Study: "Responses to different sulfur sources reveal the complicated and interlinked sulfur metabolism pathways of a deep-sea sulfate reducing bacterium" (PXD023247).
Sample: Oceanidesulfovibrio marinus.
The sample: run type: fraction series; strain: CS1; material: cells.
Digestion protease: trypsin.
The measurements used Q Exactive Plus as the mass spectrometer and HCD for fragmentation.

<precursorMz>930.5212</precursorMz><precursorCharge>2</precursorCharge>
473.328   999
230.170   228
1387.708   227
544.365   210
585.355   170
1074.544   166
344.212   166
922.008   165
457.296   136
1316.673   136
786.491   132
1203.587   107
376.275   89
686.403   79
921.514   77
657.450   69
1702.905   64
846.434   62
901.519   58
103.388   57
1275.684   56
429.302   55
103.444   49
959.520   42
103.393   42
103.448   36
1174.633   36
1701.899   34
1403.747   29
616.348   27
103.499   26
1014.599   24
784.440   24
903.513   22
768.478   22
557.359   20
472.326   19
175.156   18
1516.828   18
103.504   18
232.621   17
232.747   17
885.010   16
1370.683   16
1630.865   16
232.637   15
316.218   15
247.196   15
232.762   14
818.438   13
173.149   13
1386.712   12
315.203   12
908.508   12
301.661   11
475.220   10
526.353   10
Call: [+229.1629]-NLQTC[+57.0215]LDELAPK[+229.1629]
Conf.: near certain
Lower-ranked matches: none in contention
Mods: a TMT 6/10/11-plex tag on the N-terminus, carbamidomethylation on C5 and a TMT 6/10/11-plex tag on K12
Formula: C75[13C]8H140N18[15N]2O25S
Precursor mass error: +2.7 ppm
Matched intensity: 86%
Bonds covered: 11 of 11
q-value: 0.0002
From protein: ABC transporter substrate-binding protein (DQK91_00805, A0A6P1ZPN6)
Position in protein: 260-271
Taxon: Oceanidesulfovibrio marinus
Observed mass: 1859.028 Da
Ions assigned: intact tag = 230.170; a1 = 316.218; b1 = 344.212; y1 = 376.275; a2 = 429.302; b2 = 457.296; y2 = 473.328; y3-H2O = 526.353; y3 = 544.365; a3 = 557.359; b3 = 585.355; y4 = 657.450; b4 = 686.403; y5-H2O = 768.478; y5 = 786.491; a5 = 818.438; b5 = 846.434; y6 = 901.519; precursor-H2O++ = 921.514; precursor-NH3++ = 922.008; b6 = 959.520; y7 = 1014.599; b7 = 1074.544; y8 = 1174.633; b8 = 1203.587; y9 = 1275.684; b9 = 1316.673; b10-NH3 = 1370.683; y10-NH3 = 1386.712; b10 = 1387.708; y10 = 1403.747; y11 = 1516.828